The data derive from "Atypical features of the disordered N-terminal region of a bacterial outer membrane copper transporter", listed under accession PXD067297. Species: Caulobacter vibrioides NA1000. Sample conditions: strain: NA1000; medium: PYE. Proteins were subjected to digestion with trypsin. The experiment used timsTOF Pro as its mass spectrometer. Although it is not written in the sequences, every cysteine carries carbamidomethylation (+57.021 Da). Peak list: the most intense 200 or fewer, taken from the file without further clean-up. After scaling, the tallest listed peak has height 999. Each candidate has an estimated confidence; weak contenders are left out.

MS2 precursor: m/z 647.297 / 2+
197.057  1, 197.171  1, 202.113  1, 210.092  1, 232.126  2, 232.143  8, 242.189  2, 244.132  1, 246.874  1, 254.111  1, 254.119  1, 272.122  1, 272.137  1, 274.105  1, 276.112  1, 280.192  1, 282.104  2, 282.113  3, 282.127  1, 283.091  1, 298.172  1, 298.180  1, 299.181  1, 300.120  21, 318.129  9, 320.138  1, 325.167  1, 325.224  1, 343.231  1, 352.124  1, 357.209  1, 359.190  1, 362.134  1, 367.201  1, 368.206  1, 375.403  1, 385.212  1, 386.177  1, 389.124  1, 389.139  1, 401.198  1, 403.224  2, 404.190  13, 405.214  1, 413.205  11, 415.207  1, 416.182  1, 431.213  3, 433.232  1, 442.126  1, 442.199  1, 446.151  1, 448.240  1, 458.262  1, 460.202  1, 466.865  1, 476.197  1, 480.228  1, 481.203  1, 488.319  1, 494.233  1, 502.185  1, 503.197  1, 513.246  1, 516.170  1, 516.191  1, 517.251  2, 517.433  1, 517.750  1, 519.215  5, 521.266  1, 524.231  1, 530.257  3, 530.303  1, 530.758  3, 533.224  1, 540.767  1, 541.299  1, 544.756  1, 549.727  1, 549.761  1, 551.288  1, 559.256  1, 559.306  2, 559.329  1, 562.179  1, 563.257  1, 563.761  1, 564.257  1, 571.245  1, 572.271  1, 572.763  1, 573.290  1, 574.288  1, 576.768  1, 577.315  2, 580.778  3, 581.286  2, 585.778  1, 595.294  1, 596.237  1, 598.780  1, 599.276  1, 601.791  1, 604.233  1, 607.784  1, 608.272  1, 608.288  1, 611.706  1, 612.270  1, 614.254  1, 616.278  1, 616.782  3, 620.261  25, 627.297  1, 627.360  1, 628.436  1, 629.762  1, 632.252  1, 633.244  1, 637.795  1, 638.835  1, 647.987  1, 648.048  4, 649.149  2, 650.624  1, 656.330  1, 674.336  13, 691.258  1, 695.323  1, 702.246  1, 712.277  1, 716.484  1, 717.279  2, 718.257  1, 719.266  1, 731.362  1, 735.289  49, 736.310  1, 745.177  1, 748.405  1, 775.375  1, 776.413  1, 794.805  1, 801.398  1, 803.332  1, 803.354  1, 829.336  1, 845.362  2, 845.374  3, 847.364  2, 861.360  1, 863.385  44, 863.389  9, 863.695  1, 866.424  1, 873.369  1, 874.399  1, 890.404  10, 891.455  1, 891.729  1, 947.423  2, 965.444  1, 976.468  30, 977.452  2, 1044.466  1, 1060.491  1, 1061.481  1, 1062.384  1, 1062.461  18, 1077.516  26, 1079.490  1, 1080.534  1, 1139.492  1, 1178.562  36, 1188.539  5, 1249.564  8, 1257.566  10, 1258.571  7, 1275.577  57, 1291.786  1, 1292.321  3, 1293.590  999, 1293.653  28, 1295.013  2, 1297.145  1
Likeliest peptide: DTTLKDTDGN[Deamidated]GR (confidence 95%)
Molecular formula: C50H84N16O24
Explained intensity: 85%
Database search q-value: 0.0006
Protein match: TonB dependent receptor (CCNA_02743, A0A0H3C9W4)
Residues: 286-297
Protein's organism: Caulobacter vibrioides
Neutral mass: 1292.579 Da
Order taken from the database: G11-R12
Assigned peaks: 232.14 (y2), 274.11 (internal TDG), 300.12 (b3-18), 318.13 (b3), 325.22 (internal TLK-18), 343.23 (internal TLK), 386.18 (y4-18), 404.19 (y4), 413.21 (b4-18), 431.21 (b4), 458.26 (internal TLKD), 460.20 (internal KDTD), 480.23 (y9-17^2), 502.19 (y5-17), 519.22 (y5), 530.26 (y10-18^2), 530.76 (y10-18^2 M+1), 541.30 (b5-18), 559.31 (b5), 580.78 (y11-18^2), 620.26 (y6), 656.33 (b6-18), 674.34 (b6), 717.28 (y7-18), 718.26 (y7-17), 719.27 (y7-17 M+1), 735.29 (y7), 775.38 (b7), 845.37 (y8-18), 863.39 (y8), 890.40 (b8), 947.42 (b9), 976.47 (y9), 1060.49 (y10-17), 1062.46 (b10), 1077.52 (y10), 1178.56 (y11), 1293.59 (prec)